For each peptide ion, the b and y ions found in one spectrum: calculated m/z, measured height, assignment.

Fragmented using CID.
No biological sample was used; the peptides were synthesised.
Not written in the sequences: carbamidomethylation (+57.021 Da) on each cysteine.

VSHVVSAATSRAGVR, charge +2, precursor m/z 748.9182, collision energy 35
274.187, 14 (y2)
324.167, 999 (b3)
331.209, 60 (y3)
376.208, 7 (b8 2+)
402.246, 245 (y4)
423.235, 948 (b4)
444.754, 23 (y9 2+)
470.248, 10 (b10 2+)
488.270, 54 (y10 2+)
522.303, 419 (b5)
537.804, 171 (y11 2+)
548.299, 34 (b11 2+)
558.347, 54 (y5)
583.817, 22 (b12 2+)
587.339, 256 (y12 2+)
609.336, 167 (b6)
612.328, 91 (b13 2+)
645.379, 138 (y6)
655.868, 837 (y13 2+)
661.862, 146 (b14 2+)
680.373, 174 (b7)
699.384, 483 (y14 2+)
751.410, 31 (b8)
817.464, 205 (y8)
852.457, 75 (b9)
888.501, 207 (y9)
939.489, 50 (b10)
975.533, 540 (y10)
1074.601, 483 (y11)
1095.591, 287 (b11)
1166.628, 71 (b12)
1173.670, 141 (y12)
1223.649, 71 (b13)
1310.729, 10 (y13)
1322.718, 717 (b14)

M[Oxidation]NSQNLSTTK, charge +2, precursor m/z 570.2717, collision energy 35
248.160, 133 (y2)
262.086, 225 (b2)
332.187, 50 (y6 2+)
349.118, 551 (b3)
349.208, 551 (y3)
396.217, 12 (y7 2+)
436.240, 999 (y4)
477.176, 229 (b4)
496.754, 27 (y9 2+)
549.324, 497 (y5)
591.219, 95 (b5)
663.367, 312 (y6)
704.303, 249 (b6)
791.335, 539 (b7)
791.426, 539 (y7)
878.458, 551 (y8)
892.383, 50 (b8)
992.501, 136 (y9)
993.431, 86 (b9)

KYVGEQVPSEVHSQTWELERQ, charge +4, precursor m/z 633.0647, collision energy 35
196.121, 1 (b3 2+)
273.156, 12 (y4 2+)
289.153, 2 (b5 2+)
292.166, 2 (b2)
303.178, 14 (y2)
337.677, 5 (y5 2+)
353.182, 35 (b6 2+)
391.234, 17 (b3)
402.716, 134 (b7 2+)
430.717, 13 (y6 2+)
432.220, 54 (y3)
448.255, 5 (b4)
451.243, 10 (b8 2+)
480.909, 4 (b13 3+)
481.241, 5 (y7 2+)
494.759, 9 (b9 2+)
514.583, 4 (y12 3+)
543.594, 3 (y13 3+)
545.270, 86 (y8 2+)
545.304, 86 (y4)
557.278, 22 (b15 3+)
559.280, 12 (b10 2+)
575.945, 635 (y14 3+)
577.298, 35 (b5)
588.786, 10 (y9 2+)
608.814, 33 (b11 2+)
608.967, 33 (y15 3+)
651.654, 6 (y16 3+)
657.315, 13 (y10 2+)
662.318, 90 (b17 3+)
674.347, 70 (y5)
677.344, 14 (b12 2+)
694.668, 16 (y17 3+)
700.013, 51 (b18 3+)
705.357, 190 (b6)
713.675, 2 (y18 3+)
746.698, 7 (y19 3+)
771.371, 9 (y12 2+)
784.889, 24 (b14 2+)
795.061, 116 (b20 3+)
801.052, 10 (y20 3+)
804.425, 178 (b7)
814.887, 30 (y13 2+)
835.413, 94 (b15 2+)
860.426, 9 (y6)
863.413, 999 (y14 2+)
901.478, 1 (b8)
912.947, 20 (y15 2+)
928.452, 60 (b16 2+)
961.474, 2 (y7)
976.977, 1 (y16 2+)
988.510, 1 (b9)
992.974, 69 (b17 2+)
1041.498, 1 (y17 2+)
1049.516, 1 (b18 2+)
1070.009, 1 (y18 2+)
1089.532, 2 (y8)
1117.552, 3 (b10)
1119.543, 8 (y19 2+)
1176.564, 1 (y9)
1353.680, 2 (b12)
1412.692, 1 (y11)

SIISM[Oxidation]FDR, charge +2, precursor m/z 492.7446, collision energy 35
175.119, 24 (y1)
201.123, 297 (b2)
290.146, 29 (y2)
292.628, 3 (y4 2+)
314.207, 132 (b3)
336.145, 6 (y5 2+)
392.687, 754 (y6 2+)
401.239, 27 (b4)
437.214, 82 (y3)
449.229, 19 (y7 2+)
548.275, 25 (b5)
584.250, 83 (y4)
671.282, 664 (y5)
695.343, 23 (b6)
784.366, 999 (y6)
810.370, 43 (b7)
897.450, 1 (y7)

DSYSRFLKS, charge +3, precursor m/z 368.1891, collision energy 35
106.050, 17 (y1)
174.118, 3 (y3 2+)
203.066, 156 (b2)
234.145, 34 (y2)
247.652, 18 (y4 2+)
305.135, 36 (b5 2+)
325.703, 108 (y5 2+)
347.229, 232 (y3)
369.219, 29 (y6 2+)
378.669, 7 (b6 2+)
435.211, 15 (b7 2+)
450.751, 999 (y7 2+)
453.162, 17 (b4)
494.267, 195 (y8 2+)
494.297, 195 (y4)
499.259, 268 (b8 2+)
609.263, 5 (b5)
650.398, 5 (y5)
737.430, 3 (y6)
756.331, 1 (b6)
869.415, 2 (b7)

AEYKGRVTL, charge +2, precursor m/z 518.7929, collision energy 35
201.087, 59 (b2)
233.150, 18 (y2)
273.174, 1 (y5 2+)
275.137, 13 (b5 2+)
332.218, 6 (y3)
337.221, 43 (y6 2+)
353.188, 53 (b6 2+)
364.150, 25 (b3)
402.722, 32 (b7 2+)
418.753, 999 (y7 2+)
453.246, 150 (b8 2+)
483.274, 171 (y8 2+)
488.319, 47 (y4)
492.245, 16 (b4)
545.341, 409 (y5)
549.267, 4 (b5)
673.436, 175 (y6)
705.368, 42 (b6)
804.436, 30 (b7)
836.499, 133 (y7)
905.484, 8 (b8)
965.541, 4 (y8)